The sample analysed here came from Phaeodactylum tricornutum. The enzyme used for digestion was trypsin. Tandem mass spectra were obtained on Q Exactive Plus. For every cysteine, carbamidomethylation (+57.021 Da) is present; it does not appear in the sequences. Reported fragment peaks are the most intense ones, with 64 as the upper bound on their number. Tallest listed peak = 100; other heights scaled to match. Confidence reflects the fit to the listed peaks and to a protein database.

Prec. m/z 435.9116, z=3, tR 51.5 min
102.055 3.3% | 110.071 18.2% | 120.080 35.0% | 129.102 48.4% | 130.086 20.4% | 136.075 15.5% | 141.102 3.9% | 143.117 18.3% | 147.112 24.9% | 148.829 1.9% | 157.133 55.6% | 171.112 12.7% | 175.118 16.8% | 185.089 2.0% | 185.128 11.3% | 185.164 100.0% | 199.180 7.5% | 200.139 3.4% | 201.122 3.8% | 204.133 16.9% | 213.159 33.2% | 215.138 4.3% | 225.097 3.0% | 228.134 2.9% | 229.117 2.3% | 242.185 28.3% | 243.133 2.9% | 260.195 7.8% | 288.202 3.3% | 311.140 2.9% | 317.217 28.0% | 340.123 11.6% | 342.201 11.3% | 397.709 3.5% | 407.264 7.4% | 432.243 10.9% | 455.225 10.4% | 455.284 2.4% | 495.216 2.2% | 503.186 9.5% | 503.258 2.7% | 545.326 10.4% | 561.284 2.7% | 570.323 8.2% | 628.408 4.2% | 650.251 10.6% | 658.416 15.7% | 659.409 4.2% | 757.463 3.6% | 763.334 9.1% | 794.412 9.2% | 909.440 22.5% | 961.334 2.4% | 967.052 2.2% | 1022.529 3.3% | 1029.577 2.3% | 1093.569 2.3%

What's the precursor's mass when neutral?
First m/z − 1.00728, then × 3: 1304.713 Da.

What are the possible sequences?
{"IVALN(deam)SHYFLK": "confident"}

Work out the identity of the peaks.
185.164 = a2, 157.133 = int. AL-CO, 129.102 = y1-H2O, 120.080 = immonium F, 213.159 = b2, 242.185 = y2-H2O, 147.112 = y1, 909.440 = y7, 130.086 = y1-NH3, 143.117 = int. VA-CO, 110.071 = immonium H, 204.133 = y3^2, 136.075 = immonium Y, 171.112 = int. VA, 340.123 = int. N(deam)SH, 185.128 = int. AL, 455.225 = y7^2, 503.186 = int. N(deam)SHY, 794.412 = y6, 570.323 = y4, 260.195 = y2, 407.264 = y3, 201.122 = int. LN(deam)-CO, 397.709 = y6^2, 1022.529 = y8, 225.097 = int. SH, 311.140 = int. YF, 503.258 = y8-NH3^2, 1093.569 = y9, 229.117 = int. LN(deam)

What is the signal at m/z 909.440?
The identity of the m/z 909.440 peak is y7: the last 7 residues (NSHYFLK), charge 1+.